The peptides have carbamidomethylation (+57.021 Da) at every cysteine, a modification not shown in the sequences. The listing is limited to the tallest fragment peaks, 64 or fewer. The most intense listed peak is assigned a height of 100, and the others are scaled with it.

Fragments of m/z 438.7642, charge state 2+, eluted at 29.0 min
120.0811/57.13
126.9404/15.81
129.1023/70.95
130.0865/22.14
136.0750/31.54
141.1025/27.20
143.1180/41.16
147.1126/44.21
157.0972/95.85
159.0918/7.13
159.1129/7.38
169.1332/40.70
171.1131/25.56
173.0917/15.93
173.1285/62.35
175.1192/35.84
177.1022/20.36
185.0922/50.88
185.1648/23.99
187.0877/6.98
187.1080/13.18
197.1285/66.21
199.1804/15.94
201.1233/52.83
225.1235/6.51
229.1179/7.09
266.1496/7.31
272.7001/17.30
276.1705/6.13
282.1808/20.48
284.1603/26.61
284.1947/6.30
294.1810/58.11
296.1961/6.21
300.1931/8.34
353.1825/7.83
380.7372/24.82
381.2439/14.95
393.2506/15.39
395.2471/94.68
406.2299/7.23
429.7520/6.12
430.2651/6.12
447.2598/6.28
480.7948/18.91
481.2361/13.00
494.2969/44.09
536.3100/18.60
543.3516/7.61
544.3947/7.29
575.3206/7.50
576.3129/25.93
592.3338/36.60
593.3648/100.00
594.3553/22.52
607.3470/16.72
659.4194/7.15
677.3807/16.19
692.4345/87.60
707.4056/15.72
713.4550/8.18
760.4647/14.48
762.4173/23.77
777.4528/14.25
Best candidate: SPVVTVFK
ID confidence: 99%
Modified residues: none | Molecular formula: C42H69N9O11 | Calculated mass: 875.5117 Da | Mass error: +2.5 ppm | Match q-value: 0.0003 | Organism: Stylophora pistillata | Precursor neutral mass: 875.514 Da | Residues whose order the peaks leave open: none
What each peak is:
y1	147.11
y2	294.18
y3	393.25
y4	494.30
y5	593.36
y6	692.43
y7^2	395.25
b2	185.09
b3	284.16
y1-H2O	129.10
y1-NH3	130.09
y2-H2O	276.17
b3-H2O	266.15
a2	157.10
internal PV-CO	169.13
internal VT-CO	173.13
internal PV	197.13
internal VT	201.12
internal VVT-H2O	282.18
internal PVV	296.20
internal VVT	300.19
internal VTVF	447.26
immonium F	120.08

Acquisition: Source organism: Stylophora pistillata. Sample conditions: material: whole body tissue; treatment: seawater pCO2 ~940 ppm; time: 62 days; medium: seawater at 28 C; method: Q Exactive HF, label-free. The peptides result from digestion with trypsin. Method used for fragmentation: HCD.